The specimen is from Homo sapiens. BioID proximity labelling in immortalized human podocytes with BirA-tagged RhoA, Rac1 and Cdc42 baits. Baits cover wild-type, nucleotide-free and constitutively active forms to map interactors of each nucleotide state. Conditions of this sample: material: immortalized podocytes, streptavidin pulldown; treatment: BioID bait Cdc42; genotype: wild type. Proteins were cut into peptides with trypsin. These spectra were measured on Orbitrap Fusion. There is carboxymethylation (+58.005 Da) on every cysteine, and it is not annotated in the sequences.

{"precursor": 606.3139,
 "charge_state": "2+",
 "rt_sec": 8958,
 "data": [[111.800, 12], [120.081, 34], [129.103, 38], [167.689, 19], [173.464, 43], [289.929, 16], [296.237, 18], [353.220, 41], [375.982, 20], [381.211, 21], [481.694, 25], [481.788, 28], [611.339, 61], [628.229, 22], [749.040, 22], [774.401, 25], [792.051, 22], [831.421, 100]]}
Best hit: [Gln->pyro-Glu]-QLGVGYFAFAR [0.90]
Modified residues: cyclisation to pyroglutamate on the N-terminus
Chemical formula: C59H82N14O14
Error: -0.2 ppm
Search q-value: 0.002
From protein: Coiled-coil domain-containing protein 174 (CCDC174, Q6PII3)
Measured neutral mass: 1210.613 Da
Explained peaks: {"120.081": "imm F", "353.220": "a4", "381.211": "b4", "611.339": "y5", "774.401": "y6", "831.421": "y7"}